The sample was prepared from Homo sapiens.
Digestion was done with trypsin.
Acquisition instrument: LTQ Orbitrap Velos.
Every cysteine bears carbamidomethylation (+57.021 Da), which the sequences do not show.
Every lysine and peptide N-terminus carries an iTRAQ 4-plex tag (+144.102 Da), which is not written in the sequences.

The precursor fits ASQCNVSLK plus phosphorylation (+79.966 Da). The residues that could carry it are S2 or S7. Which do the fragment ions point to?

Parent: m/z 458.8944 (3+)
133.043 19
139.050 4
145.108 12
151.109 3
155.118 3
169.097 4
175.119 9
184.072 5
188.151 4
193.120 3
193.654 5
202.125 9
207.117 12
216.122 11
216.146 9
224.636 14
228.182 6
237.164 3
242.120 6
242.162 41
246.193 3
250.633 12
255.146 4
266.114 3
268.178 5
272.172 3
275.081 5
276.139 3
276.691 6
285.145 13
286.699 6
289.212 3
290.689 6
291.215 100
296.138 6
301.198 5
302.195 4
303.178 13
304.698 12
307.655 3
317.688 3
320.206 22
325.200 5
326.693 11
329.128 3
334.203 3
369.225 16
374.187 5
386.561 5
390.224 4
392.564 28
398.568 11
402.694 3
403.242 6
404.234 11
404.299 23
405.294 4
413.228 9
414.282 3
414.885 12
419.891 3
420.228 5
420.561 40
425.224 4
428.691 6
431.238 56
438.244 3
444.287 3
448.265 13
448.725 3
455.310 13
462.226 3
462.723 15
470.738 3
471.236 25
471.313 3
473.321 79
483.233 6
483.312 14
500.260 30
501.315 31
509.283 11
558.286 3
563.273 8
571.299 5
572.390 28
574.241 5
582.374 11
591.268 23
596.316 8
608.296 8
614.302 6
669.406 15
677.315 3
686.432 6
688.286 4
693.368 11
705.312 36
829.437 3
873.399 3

What is seen for b3 at 431.238, b4 at 591.268 and b5 at 705.312 fits S7 and does not fit S2. S7 is the modified position, so the peptide reads ASQCNVS[+79.9663]LK.

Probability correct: 99%
Peak annotations: {"291.215": "y1", "404.299": "y2", "571.299": "y3", "216.146": "b1", "303.178": "b2", "431.238": "b3", "591.268": "b4", "705.312": "b5", "473.321": "y3-H3PO4", "237.164": "y3-H3PO4++", "572.390": "y4-H3PO4", "286.699": "y4-H3PO4++", "686.432": "y5-H3PO4", "413.228": "b3-H2O", "574.241": "b4-NH3", "688.286": "b5-NH3", "873.399": "b7-H3PO4", "188.151": "a1", "403.242": "a3", "563.273": "a4", "677.315": "a5", "133.043": "imm. C(cam)", "145.108": "whole tag"}